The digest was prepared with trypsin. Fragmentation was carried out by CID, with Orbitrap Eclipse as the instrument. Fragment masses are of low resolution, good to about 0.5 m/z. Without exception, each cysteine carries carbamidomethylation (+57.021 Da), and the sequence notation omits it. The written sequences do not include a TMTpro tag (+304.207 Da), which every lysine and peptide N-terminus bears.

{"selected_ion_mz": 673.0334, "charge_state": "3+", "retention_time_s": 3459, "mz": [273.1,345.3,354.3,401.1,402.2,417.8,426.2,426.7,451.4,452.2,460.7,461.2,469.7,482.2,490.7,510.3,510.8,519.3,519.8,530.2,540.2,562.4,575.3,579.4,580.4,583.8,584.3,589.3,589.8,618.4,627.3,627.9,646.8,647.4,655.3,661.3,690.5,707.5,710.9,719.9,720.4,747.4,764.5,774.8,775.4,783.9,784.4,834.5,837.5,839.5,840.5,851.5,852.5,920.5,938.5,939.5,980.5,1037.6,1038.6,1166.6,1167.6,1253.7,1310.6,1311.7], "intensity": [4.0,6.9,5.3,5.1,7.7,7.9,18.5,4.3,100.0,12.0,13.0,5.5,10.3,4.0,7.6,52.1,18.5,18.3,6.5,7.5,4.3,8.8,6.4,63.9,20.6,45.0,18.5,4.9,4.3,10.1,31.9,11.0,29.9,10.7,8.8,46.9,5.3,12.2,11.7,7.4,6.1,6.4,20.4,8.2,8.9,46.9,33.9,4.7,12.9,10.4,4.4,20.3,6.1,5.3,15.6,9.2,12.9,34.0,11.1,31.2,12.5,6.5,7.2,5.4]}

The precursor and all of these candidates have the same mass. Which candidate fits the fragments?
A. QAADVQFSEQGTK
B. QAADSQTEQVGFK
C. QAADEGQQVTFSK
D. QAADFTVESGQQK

Answer: D (QAADFTVESGQQK).

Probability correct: 0.99
Peak assignments: 451.4 (y1), 579.4 (y2), 510.3 (b7-H2O²⁺), 783.9 (b12²⁺), 583.8 (b8²⁺), 1037.6 (b7), 627.3 (b9²⁺), 1166.6 (b8), 646.8 (b10-H2O²⁺), 580.4 (y2 13C), 764.5 (y4), 851.5 (y5), 426.2 (y5²⁺), 519.3 (b7²⁺), 938.5 (b6), 460.7 (b6-H2O²⁺), 980.5 (y6), 837.5 (b5), 1167.6 (b8 13C), 707.5 (y3), 452.2 (y1 13C), 710.9 (b11-H2O²⁺), 1038.6 (b7 13C), 469.7 (b6²⁺), 618.4 (b9-H2O²⁺), 939.5 (b6 13C), 562.4 (y2-NH3), 774.8 (b12-H2O²⁺), 490.7 (y6²⁺), 719.9 (b11²⁺), 1310.6 (b10), 1253.7 (b9), 747.4 (y4-NH3), 575.3 (b3), 852.5 (y5 13C), 1311.7 (b10 13C), 920.5 (b6-H2O), 354.3 (y3²⁺), 834.5 (y5-NH3), 540.2 (y7²⁺)